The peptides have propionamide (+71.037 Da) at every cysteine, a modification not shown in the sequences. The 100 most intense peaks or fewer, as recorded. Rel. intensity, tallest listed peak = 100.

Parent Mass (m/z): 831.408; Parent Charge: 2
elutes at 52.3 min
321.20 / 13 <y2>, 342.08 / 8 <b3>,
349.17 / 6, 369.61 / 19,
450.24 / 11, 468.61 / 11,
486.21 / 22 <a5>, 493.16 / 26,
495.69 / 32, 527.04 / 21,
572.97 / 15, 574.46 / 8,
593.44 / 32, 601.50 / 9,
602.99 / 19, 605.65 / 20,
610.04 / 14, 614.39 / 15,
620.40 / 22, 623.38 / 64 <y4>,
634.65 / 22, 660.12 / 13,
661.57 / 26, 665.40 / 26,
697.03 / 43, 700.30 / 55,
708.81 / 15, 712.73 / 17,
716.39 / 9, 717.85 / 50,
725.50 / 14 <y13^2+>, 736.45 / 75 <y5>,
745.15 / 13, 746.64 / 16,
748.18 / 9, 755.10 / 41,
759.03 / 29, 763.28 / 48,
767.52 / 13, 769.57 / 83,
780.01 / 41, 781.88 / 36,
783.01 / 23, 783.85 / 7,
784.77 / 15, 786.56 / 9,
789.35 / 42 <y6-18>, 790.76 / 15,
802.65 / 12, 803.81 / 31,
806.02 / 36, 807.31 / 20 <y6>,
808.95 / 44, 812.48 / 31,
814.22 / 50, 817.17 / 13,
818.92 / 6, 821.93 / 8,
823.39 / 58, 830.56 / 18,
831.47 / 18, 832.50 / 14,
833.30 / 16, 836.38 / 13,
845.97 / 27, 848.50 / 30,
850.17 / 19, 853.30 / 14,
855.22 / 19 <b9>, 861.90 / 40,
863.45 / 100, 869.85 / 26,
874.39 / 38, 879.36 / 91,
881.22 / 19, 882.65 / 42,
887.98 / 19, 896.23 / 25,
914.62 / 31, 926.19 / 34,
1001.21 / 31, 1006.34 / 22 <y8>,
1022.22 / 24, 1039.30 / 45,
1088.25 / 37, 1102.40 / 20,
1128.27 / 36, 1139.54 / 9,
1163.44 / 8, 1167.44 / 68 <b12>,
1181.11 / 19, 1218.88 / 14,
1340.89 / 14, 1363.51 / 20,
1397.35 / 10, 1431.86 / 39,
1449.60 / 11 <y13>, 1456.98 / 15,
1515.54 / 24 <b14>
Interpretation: LVEGDAAAQAIQCCK (0.90)
Molecular formula: C68H116N20O24S2
Calculated mass: 1660.7913 Da
Protein's organism: Desulfovibrio falkowii
Measured neutral mass: 1660.801 Da

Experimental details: Material from Desulfovibrio falkowii was analysed. The proteins were cleaved with trypsin. Spectra from LTQ Orbitrap, fragmentation method CID. MS2 resolution: low (0.5 m/z tolerance).